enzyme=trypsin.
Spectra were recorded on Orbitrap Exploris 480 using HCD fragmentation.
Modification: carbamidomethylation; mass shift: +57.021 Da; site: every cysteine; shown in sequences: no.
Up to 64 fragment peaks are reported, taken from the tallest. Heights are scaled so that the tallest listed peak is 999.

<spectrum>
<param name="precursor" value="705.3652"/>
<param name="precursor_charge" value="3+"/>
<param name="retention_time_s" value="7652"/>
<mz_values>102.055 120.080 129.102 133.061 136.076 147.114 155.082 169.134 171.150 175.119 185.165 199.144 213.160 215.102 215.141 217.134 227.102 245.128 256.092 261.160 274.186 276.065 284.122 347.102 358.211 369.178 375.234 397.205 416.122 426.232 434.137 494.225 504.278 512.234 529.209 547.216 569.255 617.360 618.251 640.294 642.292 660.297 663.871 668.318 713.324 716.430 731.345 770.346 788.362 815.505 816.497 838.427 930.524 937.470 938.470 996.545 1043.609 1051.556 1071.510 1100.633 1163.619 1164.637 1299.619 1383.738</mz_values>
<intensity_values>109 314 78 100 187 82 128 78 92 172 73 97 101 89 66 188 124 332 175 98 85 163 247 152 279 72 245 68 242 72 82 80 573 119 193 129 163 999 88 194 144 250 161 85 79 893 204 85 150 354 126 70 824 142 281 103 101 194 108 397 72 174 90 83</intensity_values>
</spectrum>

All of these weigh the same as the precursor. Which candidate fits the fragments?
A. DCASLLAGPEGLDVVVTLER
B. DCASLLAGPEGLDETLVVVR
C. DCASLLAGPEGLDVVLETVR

C: DCASLLAGPEGLDVVLETVR. A count of matched b and y ions gives 16 for A, 15 for B and 19 for C.

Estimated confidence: near certain
Annotated peaks: 102.055 (Imm-E); 155.082 (internal-GP); 171.150 (internal-VV-CO); 175.119 (y1); 185.165 (internal-VL-CO); 199.144 (internal-VV); 213.160 (internal-VL); 215.102 (internal-DV); 227.102 (internal-PE); 274.186 (y2); 276.065 (b2); 284.122 (internal-GPE); 347.102 (b3); 358.211 (y3-NH3); 375.234 (y3); 397.205 (internal-PEGL); 416.122 (b4-H2O); 434.137 (b4); 504.278 (y4); 512.234 (internal-PEGLD); 529.209 (b5-H2O); 547.216 (b5); 617.360 (y5); 642.292 (b6-H2O); 660.297 (b6); 663.871 (y12++); 713.324 (b7-H2O); 716.430 (y6); 731.345 (b7); 770.346 (b8-H2O); 788.362 (b8); 815.505 (y7); 930.524 (y8); 1043.609 (y9); 1100.633 (y10); 1383.738 (y13)